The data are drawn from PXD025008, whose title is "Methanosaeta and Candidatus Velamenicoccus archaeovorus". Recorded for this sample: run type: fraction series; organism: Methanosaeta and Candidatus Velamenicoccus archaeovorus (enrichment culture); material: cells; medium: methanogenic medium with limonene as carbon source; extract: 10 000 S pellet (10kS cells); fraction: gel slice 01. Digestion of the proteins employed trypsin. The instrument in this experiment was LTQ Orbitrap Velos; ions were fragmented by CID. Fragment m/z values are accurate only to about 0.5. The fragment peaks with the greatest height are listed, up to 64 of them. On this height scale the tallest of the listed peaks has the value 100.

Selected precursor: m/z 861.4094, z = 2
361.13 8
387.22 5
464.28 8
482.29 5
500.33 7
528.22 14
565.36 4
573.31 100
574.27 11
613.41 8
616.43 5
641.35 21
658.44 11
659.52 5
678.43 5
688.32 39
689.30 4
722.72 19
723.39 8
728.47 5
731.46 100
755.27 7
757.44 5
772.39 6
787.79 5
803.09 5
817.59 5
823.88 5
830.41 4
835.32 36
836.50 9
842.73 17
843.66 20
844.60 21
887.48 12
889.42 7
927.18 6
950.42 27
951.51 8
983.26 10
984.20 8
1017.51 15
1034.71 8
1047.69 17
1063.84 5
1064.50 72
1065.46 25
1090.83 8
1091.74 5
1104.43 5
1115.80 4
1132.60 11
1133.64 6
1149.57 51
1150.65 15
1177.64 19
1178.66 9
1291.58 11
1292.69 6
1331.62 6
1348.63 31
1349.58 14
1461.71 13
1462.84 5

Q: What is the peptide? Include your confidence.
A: FILGNLNDFDPDADR (high)

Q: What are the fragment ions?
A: y3 = 361.13; y5 = 573.31; y6 = 688.32; y7 = 835.32; y8 = 950.42; y9 = 1064.50; y10 = 1177.64; y11 = 1291.58; y12 = 1348.63; y13 = 1461.71; y13(2+) = 731.46; b6 = 658.44; b7 = 772.39; b8 = 887.48; b9 = 1034.71; b10 = 1149.57; y12-NH3 = 1331.62; b5-NH3 = 528.22; b6-NH3 = 641.35; b9-NH3 = 1017.51; b10-NH3 = 1132.60; y5 M+1 = 574.27; b6 M+1 = 659.52; y6 M+1 = 689.30; y7 M+1 = 836.50; y8 M+1 = 951.51; y9 M+1 = 1065.46; b10-NH3 M+1 = 1133.64; b10 M+1 = 1150.65; y10 M+1 = 1178.66; y11 M+1 = 1292.69; y12 M+1 = 1349.58; y13 M+1 = 1462.84